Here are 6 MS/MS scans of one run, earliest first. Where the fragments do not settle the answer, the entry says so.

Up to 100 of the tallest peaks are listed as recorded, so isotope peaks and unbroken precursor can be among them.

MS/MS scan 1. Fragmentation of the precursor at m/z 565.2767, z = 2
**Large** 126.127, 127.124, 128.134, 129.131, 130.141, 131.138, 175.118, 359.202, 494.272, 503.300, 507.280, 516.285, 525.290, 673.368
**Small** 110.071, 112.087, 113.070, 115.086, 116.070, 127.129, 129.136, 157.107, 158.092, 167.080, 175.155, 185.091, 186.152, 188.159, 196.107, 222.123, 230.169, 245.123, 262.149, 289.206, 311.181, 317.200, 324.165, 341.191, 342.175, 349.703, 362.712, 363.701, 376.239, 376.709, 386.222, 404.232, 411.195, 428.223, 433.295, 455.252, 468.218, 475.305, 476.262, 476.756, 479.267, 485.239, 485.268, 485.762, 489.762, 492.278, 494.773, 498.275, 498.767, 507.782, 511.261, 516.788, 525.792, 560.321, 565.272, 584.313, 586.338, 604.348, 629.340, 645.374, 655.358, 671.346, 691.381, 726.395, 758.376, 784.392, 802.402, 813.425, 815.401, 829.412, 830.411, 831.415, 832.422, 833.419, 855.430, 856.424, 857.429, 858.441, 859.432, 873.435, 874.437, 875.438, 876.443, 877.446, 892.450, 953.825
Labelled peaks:
175.118	y1 +R
262.149	y2 +S
359.202	y3 +P
317.200	b1 +(tmt)-S
404.232	b2 +S
503.300	b3 +V
604.348	b4 +T
157.107	y1-H2O
158.092	y1-NH3
245.123	y2-NH3
341.191	y3-H2O
342.175	y3-NH3
428.223	y4-H3PO4
386.222	b2-H2O
586.338	b4-H2O
673.368	b5-H3PO4
289.206	a1
376.239	a2
475.305	a3
516.285	precursor-H3PO4(2+)
565.272	precursor(2+)
112.087	imm. R-NH3
230.169	intact tag
126.127	reporter
127.124	reporter
127.129	reporter
128.134	reporter
129.131	reporter
129.136	reporter
130.141	reporter
131.138	reporter
516.788	precursor-H3PO4(2+) isotope
Candidate: (tmt)-SSVTS(ph)PSR (0.99)

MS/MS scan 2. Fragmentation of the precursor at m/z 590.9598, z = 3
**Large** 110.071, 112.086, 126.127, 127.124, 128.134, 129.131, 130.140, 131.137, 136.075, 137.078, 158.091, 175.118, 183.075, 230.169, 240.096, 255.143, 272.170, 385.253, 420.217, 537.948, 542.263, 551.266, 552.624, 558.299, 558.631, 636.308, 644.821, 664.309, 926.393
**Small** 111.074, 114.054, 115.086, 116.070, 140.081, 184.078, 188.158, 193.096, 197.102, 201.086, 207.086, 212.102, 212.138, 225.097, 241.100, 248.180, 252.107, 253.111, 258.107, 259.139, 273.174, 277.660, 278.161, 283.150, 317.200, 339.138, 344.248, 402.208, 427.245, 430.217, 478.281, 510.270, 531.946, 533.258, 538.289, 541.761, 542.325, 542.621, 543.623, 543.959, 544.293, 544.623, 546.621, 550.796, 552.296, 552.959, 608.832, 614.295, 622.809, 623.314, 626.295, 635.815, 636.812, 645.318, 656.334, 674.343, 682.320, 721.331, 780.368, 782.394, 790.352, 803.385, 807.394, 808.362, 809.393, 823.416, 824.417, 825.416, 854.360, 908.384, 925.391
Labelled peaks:
175.118	y1 +R
272.170	y2 +P
385.253	y3 +L
674.343	y6 +SSD
803.385	y7 +E
158.091	y1-NH3
255.143	y2-NH3
656.334	y6-H2O
644.821	b10-H3PO4(2+)
558.299	precursor-H3PO4(3+)
112.086	imm. R-NH3
230.169	intact tag
126.127	reporter
127.124	reporter
128.134	reporter
129.131	reporter
130.140	reporter
131.137	reporter
273.174	y2 isotope
558.631	precursor-H3PO4(3+) isotope
645.318	b10-H3PO4(2+) isotope
Candidate: (tmt)-RATS(ph)SRESSDLPR (0.45) / (tmt)-RATSS(ph)RESSDLPR (0.30) / (tmt)-RAT(ph)SSRESSDLPR (0.25)

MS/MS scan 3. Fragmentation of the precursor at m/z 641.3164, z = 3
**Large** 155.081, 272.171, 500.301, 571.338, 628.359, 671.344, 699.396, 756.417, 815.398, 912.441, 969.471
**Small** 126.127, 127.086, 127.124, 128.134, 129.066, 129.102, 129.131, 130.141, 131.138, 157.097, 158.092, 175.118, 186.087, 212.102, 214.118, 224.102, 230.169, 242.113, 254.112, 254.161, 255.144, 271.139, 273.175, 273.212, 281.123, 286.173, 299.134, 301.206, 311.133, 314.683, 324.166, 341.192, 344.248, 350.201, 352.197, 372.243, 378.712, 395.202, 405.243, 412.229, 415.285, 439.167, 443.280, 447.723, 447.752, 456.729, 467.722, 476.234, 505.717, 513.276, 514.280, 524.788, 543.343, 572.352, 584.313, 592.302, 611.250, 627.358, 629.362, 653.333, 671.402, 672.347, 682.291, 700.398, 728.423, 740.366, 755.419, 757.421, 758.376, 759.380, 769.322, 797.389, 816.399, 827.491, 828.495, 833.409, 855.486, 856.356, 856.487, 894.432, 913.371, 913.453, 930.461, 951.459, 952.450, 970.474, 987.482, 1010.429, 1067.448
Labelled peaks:
175.118	y1 +R
272.171	y2 +P
439.167	y3 +S(ph)
611.250	y5 +TA
682.291	y6 +A
769.322	y7 +S
856.356	y8 +S
913.371	y9 +G
1010.429	y10 +P
505.717	y10(2+)
1067.448	y11 +G
301.206	b1 +(tmt)-A
372.243	b2 +A
443.280	b3 +A
500.301	b4 +G
571.338	b5 +A
628.359	b6 +G
699.396	b7 +A
756.417	b8 +G
855.486	b9 +V
158.092	y1-NH3
254.161	y2-H2O
255.144	y2-NH3
341.192	y3-H3PO4
412.229	y4-H3PO4
513.276	y5-H3PO4
584.313	y6-H3PO4
671.344	y7-H3PO4
758.376	y8-H3PO4
815.398	y9-H3PO4
456.729	y10-H3PO4(2+)
969.471	y11-H3PO4
273.212	a1
344.248	a2
415.285	a3
543.343	a5
671.402	a7
728.423	a8
827.491	a9
127.086	GP-CO internal
129.066	AG internal
129.102	GV-CO internal
155.081	GP internal
157.097	GV internal
186.087	GAG internal
212.102	GPG internal
214.118	GVG internal
224.102	PGS-H2O internal
242.113	PGS internal
271.139	AAGA internal
299.134	GPGS internal
230.169	intact tag
126.127	reporter
127.124	reporter
128.134	reporter
129.131	reporter
130.141	reporter
131.138	reporter
273.175	y2 isotope
514.280	y5-H3PO4 isotope
629.362	b6 isotope
672.347	y7-H3PO4 isotope
700.398	b7 isotope
757.421	b8 isotope
759.380	y8-H3PO4 isotope
816.399	y9-H3PO4 isotope
828.495	a9 isotope
856.487	b9 isotope
970.474	y11-H3PO4 isotope
Candidate: (tmt)-AAAGAGAGVGPGSSATAS(ph)PR (0.99)

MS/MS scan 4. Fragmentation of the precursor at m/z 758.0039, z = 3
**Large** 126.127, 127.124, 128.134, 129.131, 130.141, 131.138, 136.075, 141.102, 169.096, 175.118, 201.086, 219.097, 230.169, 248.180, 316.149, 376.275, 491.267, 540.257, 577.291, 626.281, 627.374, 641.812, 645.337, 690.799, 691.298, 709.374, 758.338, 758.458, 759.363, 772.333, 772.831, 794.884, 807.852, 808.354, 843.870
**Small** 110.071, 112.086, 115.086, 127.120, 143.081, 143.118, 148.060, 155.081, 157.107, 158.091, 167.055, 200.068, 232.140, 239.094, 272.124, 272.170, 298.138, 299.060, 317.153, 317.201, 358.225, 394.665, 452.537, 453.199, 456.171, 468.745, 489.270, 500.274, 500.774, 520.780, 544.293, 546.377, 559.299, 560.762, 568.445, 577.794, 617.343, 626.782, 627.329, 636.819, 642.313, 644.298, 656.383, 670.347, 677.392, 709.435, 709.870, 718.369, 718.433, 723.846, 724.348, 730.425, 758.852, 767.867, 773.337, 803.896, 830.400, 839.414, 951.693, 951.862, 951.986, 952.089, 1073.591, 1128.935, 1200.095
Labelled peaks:
148.060	y1 +E
219.097	y2 +A
316.149	y3 +P
540.257	b8(2+)
626.281	b10(2+) +GD
690.799	b11(2+) +E
772.333	b12(2+) +Y
807.852	b13(2+) +A
201.086	y2-H2O
298.138	y3-H2O
627.374	b4-H3PO4
491.267	b8-H3PO4(2+)
577.291	b10-H3PO4(2+)
641.812	b11-H3PO4(2+)
272.124	AAE internal
456.171	PADGD internal
112.086	imm. R-NH3
136.075	imm. Y
230.169	intact tag
126.127	reporter
127.120	reporter
127.124	reporter
128.134	reporter
129.131	reporter
130.141	reporter
131.138	reporter
317.153	y3 isotope
577.794	b10-H3PO4(2+) isotope
626.782	b10(2+) isotope
642.313	b11-H3PO4(2+) isotope
691.298	b11(2+) isotope
772.831	b12(2+) isotope
773.337	b12(2+) 2nd isotope
808.354	b13(2+) isotope
Candidate: (tmt)-ASRT(ph)APADGDEYAAAEAPAE (0.45) / (tmt)-AS(ph)RTAPADGDEYAAAEAPAE (0.45)

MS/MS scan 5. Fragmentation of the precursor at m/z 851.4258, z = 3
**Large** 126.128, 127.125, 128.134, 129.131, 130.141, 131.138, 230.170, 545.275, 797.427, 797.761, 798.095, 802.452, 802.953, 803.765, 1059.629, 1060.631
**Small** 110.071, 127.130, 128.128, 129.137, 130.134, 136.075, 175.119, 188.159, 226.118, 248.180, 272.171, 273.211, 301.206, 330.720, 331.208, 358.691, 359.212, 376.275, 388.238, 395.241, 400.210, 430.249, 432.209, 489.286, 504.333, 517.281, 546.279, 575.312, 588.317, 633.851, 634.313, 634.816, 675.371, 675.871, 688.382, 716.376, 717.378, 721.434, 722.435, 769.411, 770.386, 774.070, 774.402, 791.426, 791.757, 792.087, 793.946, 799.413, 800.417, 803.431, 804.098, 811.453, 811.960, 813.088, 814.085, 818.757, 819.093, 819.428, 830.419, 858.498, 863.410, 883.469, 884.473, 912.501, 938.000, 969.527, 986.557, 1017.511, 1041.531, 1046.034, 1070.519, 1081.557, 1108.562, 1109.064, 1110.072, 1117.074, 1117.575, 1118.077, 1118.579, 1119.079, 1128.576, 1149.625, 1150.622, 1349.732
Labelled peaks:
376.275	y1 +K(tmt)
504.333	y2 +Q
330.720	y3(2+) +R
395.241	y4(2+) +E
301.206	b1 +(tmt)-A
388.238	b2 +S
517.281	b3 +E
588.317	b4 +A
716.376	b5 +Q
863.410	b6 +M(ox)
858.498	y5-H3PO4
986.557	y6-H3PO4
1149.625	y7-H3PO4
575.312	y7-H3PO4(2+)
1349.732	y9-H3PO4
675.371	y9-H3PO4(2+)
799.413	b6-CH4SO
912.501	b7-CH4SO
1041.531	b8-CH4SO
1128.576	b9-CH4SO
273.211	a1
489.286	a3
688.382	a5
818.757	precursor-H3PO4(3+)
136.075	imm. Y
230.170	intact tag
126.128	reporter
127.125	reporter
127.130	reporter
128.128	reporter
128.134	reporter
129.131	reporter
129.137	reporter
130.134	reporter
130.141	reporter
131.138	reporter
675.871	y9-H3PO4(2+) isotope
717.378	b5 isotope
800.417	b6-CH4SO isotope
819.093	precursor-H3PO4(3+) isotope
819.428	precursor-H3PO4(3+) 2nd isotope
1150.622	y7-H3PO4 isotope
Candidate: (tmt)-ASEAQM(ox)LESLYQS(ph)ERQK(tmt) (0.90)

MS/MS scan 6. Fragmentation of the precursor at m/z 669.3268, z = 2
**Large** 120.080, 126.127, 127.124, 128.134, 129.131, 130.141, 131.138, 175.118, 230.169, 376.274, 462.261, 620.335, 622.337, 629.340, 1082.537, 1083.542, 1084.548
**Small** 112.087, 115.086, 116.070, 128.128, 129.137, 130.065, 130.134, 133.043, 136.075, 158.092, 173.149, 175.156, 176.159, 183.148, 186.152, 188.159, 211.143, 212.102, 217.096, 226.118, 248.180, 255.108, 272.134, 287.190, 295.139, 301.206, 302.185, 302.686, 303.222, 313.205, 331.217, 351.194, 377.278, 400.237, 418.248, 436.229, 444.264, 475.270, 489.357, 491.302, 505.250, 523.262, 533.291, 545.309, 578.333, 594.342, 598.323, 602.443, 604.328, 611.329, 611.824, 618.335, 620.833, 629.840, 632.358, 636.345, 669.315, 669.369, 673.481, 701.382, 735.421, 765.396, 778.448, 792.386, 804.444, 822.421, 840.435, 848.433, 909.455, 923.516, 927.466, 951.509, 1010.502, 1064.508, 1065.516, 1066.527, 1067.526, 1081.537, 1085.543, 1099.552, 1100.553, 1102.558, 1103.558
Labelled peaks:
175.118	y1 +R
436.229	y3 +FN
331.217	b1 +(tmt)-T
418.248	b2 +S
475.270	b3 +G
622.337	b4 +F
735.421	b5 +L
158.092	y1-NH3
272.134	y2-NH3
505.250	y4-H3PO4
618.335	y5-H3PO4
765.396	y6-H3PO4
822.421	y7-H3PO4
909.455	y8-H3PO4
400.237	b2-H2O
604.328	b4-H2O
804.444	b6-H3PO4
951.509	b7-H3PO4
303.222	a1
594.342	a4
620.335	precursor-H3PO4(2+)
112.087	imm. R-NH3
120.080	imm. F
230.169	intact tag
126.127	reporter
127.124	reporter
128.128	reporter
128.134	reporter
129.131	reporter
129.137	reporter
130.134	reporter
130.141	reporter
131.138	reporter
620.833	precursor-H3PO4(2+) isotope
Candidate: (tmt)-TSGFLS(ph)FNR (0.99)

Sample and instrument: Organism: Chlamydomonas reinhardtii. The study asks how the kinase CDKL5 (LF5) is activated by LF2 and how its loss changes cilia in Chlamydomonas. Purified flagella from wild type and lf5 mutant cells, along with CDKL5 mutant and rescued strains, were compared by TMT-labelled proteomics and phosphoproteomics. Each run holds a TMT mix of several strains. The proteins had been digested by trypsin. Fragmentation used: HCD.